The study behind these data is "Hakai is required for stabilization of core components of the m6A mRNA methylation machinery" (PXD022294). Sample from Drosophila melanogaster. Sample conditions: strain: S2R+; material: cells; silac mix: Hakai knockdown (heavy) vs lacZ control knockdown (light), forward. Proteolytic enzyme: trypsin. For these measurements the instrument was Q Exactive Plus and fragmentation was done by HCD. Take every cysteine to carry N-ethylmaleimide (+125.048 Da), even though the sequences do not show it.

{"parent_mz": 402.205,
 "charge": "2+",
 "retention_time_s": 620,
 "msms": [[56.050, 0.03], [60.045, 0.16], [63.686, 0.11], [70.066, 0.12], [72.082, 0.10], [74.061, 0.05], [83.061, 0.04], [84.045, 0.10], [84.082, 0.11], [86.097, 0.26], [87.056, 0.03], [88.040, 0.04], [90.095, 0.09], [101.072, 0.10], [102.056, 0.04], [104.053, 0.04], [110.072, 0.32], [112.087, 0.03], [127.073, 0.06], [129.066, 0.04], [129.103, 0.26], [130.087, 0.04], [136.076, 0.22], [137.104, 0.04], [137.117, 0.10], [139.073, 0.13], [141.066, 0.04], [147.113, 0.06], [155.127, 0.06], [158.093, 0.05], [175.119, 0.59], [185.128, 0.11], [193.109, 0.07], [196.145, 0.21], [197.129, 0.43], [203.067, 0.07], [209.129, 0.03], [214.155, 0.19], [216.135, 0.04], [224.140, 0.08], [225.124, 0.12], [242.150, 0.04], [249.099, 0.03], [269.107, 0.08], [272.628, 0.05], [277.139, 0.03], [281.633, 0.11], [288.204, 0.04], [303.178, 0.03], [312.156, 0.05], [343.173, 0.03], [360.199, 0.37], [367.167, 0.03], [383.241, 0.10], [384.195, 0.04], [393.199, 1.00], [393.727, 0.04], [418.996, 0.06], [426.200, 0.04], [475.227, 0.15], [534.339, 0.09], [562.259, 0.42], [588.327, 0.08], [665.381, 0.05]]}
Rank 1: QLSDGQR
Certainty: 99%
Chemical formula: C31H54N12O13; Backbone bonds with an ion: 5 of 6; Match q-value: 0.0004
Ions assigned:
imm(S)	60.045
imm(Q-NH3)	84.045
imm(L/I)	86.097
imm(D)	88.040
a_1	101.072
imm(R-NH3)	112.087
y_1-NH3	158.093
y_1	175.119
internal-SD	203.067
a_2	214.155
b_2-H2O	224.140
b_2-NH3	225.124
b_2	242.150
y_5-H2O++	272.628
y_5++	281.633
y_2	303.178
b_3-NH3	312.156
y_3-NH3	343.173
y_3	360.199
parent-H2O++	393.199
b_4-H2O	426.200
y_4	475.227
y_5	562.259